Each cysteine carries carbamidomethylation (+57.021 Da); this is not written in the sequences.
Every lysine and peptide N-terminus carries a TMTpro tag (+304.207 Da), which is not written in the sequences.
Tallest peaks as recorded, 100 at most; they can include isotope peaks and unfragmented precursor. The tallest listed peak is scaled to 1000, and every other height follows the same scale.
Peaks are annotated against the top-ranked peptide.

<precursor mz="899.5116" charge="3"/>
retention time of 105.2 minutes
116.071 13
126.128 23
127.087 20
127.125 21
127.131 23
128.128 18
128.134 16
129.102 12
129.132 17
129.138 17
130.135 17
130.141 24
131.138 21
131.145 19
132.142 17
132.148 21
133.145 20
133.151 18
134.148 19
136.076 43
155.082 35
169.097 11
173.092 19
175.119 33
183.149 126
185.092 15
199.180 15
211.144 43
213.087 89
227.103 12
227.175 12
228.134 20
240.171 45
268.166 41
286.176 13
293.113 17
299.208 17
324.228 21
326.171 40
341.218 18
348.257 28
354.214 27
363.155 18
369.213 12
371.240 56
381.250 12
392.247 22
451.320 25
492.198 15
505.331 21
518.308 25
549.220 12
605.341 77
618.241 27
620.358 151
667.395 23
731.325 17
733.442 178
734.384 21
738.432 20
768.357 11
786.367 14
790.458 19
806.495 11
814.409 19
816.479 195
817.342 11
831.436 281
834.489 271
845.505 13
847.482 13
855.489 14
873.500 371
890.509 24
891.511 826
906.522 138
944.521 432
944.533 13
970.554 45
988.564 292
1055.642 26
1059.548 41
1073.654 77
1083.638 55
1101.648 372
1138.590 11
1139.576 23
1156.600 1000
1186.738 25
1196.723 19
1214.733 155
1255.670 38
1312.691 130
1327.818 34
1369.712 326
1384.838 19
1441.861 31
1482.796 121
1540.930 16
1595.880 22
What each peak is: 175.119 = y1 +R, 371.240 = y3 +PV, 518.308 = y4 +F, 605.341 = y5 +S, 734.384 = y6 +E, 831.436 = y7 +P, 944.521 = y8 +L, 1059.548 = y9 +D, 1156.600 = y10 +P, 1255.670 = y11 +V, 1312.691 = y12 +G, 1369.712 = y13 +G, 1482.796 = y14 +L, 1595.880 = y15 +L, 392.247 = b1 +S, 505.331 = b2 +L, 620.358 = b3 +D, 733.442 = b4 +L, 834.489 = b5 +T, 891.511 = b6 +G, 988.564 = b7 +P, 1101.648 = b8 +L, 1214.733 = b9 +L, 1327.818 = b10 +L, 1384.838 = b11 +G, 1441.861 = b12 +G, 1540.930 = b13 +V, 354.214 = y3-NH3, 814.409 = y7-NH3, 1138.590 = y10-H2O, 1139.576 = y10-NH3, 816.479 = b5-H2O, 873.500 = b6-H2O, 970.554 = b7-H2O, 1083.638 = b8-H2O, 1196.723 = b9-H2O, 806.495 = a5, 1073.654 = a8, 1186.738 = a9, 127.087 = int(GP-CO), 155.082 = int(GP), 183.149 = int(PL-CO), 185.092 = int(PD-CO), 199.180 = int(LL-CO), 211.144 = int(PL), 213.087 = int(PD), 227.103 = int(PE), 227.175 = int(LL), 228.134 = int(LGG), 268.166 = int(GPL), 324.228 = int(PLL), 326.171 = int(PDL), 341.218 = int(LLGG), 369.213 = int(LTGP), 381.250 = int(GPLL), 126.128 = tag reporter, 127.125 = tag reporter, 127.131 = tag reporter, 128.128 = tag reporter, 128.134 = tag reporter, 129.132 = tag reporter, 129.138 = tag reporter, 130.135 = tag reporter, 130.141 = tag reporter, 131.138 = tag reporter, 131.145 = tag reporter, 132.142 = tag reporter, 132.148 = tag reporter, 133.145 = tag reporter, 133.151 = tag reporter, 134.148 = tag reporter
Leading candidate: SLDLTGPLLLGGVPDLPESFPVR
Reliability: 0.99
Precursor mass error: +0.3 ppm; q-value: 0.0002; From protein: Cadherin EGF LAG seven-pass G-type receptor 2 (Celsr2, Q9QYP2); Location: 741-763; Organism: Rattus norvegicus; Observed mass: 2695.513 Da; Order not shown by the fragments: P21-V22

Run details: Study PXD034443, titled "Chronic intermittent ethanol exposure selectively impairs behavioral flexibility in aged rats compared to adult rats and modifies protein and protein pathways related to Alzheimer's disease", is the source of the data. The origin of the sample is Rattus norvegicus. The digesting enzyme was trypsin. Which instrument? Q Exactive HF.